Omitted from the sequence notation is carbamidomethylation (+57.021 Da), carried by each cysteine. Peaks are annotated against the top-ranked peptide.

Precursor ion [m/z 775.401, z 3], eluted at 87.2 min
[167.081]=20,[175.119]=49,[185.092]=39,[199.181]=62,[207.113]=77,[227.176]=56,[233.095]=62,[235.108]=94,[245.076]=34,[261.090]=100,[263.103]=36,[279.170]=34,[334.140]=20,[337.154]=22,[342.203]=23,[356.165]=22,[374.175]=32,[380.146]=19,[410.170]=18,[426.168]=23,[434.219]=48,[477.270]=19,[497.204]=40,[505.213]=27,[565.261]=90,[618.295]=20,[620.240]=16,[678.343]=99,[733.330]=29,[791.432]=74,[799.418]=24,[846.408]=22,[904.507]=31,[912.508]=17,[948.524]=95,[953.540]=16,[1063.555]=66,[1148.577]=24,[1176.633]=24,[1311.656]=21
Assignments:
mz,ion
175.119,y1 +R
434.219,y3 +MQ
565.261,y4 +M
678.343,y5 +L
791.432,y6 +L
904.507,y7 +L
1148.577,y9 +DE
1311.656,y10 +Y
227.176,b2 +IL
799.418,b7
912.508,b8 +I
1176.633,b10 +TY
199.181,a2
380.146,internal-TYD
Candidate sequences:
1) ILITNEDITYDELLLMMQR (confident, 99%)
Formula: C102H170N24O33S2
Theoretical neutral mass: 2323.1804 Da
Source protein: PB1 domain-containing protein (DPMN_051211, A0A9D4CJ14)
Taxon: Dreissena polymorpha
Observed mass: 2323.181 Da
Residues whose order the peaks leave open: I3-D7, D11-E12, M17-Q18

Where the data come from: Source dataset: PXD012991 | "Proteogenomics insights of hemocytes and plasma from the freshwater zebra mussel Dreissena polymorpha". The sample comes from Dreissena polymorpha. Enzyme used for proteolysis: trypsin. The instrument used was Q Exactive.